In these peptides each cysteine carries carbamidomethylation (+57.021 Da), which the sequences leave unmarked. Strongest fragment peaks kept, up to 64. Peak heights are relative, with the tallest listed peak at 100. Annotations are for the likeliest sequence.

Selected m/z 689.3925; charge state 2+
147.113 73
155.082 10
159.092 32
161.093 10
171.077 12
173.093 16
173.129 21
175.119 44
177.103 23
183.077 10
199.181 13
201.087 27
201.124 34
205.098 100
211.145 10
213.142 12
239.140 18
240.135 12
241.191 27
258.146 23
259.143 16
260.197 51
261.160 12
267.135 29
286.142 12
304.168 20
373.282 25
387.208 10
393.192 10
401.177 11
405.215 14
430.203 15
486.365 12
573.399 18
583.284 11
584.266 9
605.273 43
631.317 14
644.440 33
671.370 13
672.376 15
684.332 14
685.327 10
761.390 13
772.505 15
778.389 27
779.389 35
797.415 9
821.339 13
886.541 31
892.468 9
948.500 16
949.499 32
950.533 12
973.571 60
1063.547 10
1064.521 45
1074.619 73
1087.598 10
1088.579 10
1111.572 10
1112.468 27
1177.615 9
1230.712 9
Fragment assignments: 147.113 y1, 260.197 y2, 373.282 y3, 486.365 y4, 573.399 y5, 644.440 y6, 886.541 y8, 973.571 y9, 1074.619 y10, 1230.712 y12, 205.098 b2, 304.168 b3, 405.215 b4, 387.208 b4-H2O, 177.103 a2, 240.135 int GVT-H2O, 258.146 int GVT, 401.177 int SNQA
Leading candidate: FGVTSNQASIILK, high, 99%
PTMs: none | Theoretical neutral mass: 1376.7664 Da | Precursor error: +3.0 ppm | Share of listed intensity explained: 42% | Measured neutral mass: 1376.770 Da | Order not shown by the fragments: N6-Q7

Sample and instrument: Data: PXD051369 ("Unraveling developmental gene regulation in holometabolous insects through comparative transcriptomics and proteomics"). Material from Bombyx mori was analysed. The sample: material: whole animal; time: pupa, day 3 post-pupation; stage: pupa. The sample was digested using trypsin. Instrument = Orbitrap Exploris 480; fragmentation = HCD.